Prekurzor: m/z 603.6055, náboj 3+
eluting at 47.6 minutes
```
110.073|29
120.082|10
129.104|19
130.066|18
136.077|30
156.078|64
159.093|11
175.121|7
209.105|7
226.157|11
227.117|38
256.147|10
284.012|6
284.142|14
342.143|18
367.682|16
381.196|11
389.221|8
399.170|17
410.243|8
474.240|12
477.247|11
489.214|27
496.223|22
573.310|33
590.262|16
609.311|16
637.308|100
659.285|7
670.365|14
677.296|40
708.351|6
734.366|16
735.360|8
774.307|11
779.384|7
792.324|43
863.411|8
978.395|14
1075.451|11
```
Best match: KPTM(+15.99)YPPWDSTFDAH - 99%
Monoisotopic mass: 1807.7876 Da | Error: +3.9 ppm | Matched intensity: 87% | Precursor neutral mass: 1807.795 Da
Interpreted peaks: y1+ 156.08, y2+ 227.12, y3+ 342.14, y4+ 489.21, y5+ 590.26, y6+ 677.30, y7+ 792.32, y8+ 978.40, y9+ 1075.45, b2+ 226.16, b4+ 474.24, b5+ 637.31, b6+ 734.37, b6++ 367.68, y2-H2O+ 209.11, y6-H2O+ 659.29, y7-H2O+ 774.31, b4-CH4SO+ 410.24, b5-CH4SO+ 573.31, b6-CH4SO+ 670.37, a5+ 609.31, int PW-CO 256.15, int PW 284.14, int PPW 381.20, int PWD 399.17, int PPWD 496.22, Imm-H 110.07, Imm-F 120.08, Imm-Y 136.08, Imm-W 159.09

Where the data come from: Sample source (organism): Homo sapiens. Fragmentation was done with HCD.